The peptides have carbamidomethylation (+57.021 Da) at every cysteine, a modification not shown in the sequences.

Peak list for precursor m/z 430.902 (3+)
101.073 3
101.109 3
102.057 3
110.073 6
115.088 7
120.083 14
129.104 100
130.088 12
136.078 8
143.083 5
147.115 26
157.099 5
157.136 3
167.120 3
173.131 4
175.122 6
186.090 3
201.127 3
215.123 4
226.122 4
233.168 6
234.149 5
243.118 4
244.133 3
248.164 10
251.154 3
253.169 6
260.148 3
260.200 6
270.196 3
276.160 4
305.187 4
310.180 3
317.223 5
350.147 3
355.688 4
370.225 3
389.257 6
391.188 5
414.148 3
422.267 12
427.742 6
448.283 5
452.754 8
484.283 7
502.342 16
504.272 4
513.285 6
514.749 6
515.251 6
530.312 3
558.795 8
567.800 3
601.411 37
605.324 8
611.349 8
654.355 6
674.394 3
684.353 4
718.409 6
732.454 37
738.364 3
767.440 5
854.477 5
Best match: GVETHLSYVASK, probability 0.99
Modified residues: none; Bond coverage: 7 of 11; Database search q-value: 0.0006; Source protein: Replication initiator protein (BN424_pb0001, A0A1Z5AZ26); Protein's organism: Carnobacterium maltaromaticum; Neutral mass: 1289.684 Da; Order not fixed by the main ion series: G1-V2, E3-T4, S7-V9
Ion assignments:
- a2, 129.104
- y1, 147.115
- y1-NH3, 130.088
- imm. Y, 136.078
- y8²⁺, 452.754
- y10-H2O²⁺, 558.795
- y6, 654.355
- imm. H, 110.073
- y7, 767.440
- b2, 157.099
- y2, 234.149
- y3, 305.187
- y10²⁺, 567.800
- imm. K, 101.109
- imm. E, 102.057
Probably co-isolated: IRQDNGALDKYSITK [z=4] - y2 248.164, b2 270.196, y4 448.283, b4 513.285, y5 611.349, b6 684.353, y7 854.477

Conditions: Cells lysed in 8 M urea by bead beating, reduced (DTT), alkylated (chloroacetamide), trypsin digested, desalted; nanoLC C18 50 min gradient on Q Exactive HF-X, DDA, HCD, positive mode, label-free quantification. Experimental condition: material: bacterial cells; medium: meat simulation medium; time: exponential growth phase. Digest: trypsin. MS2 spectra: HCD, acquired on Q Exactive HF-X.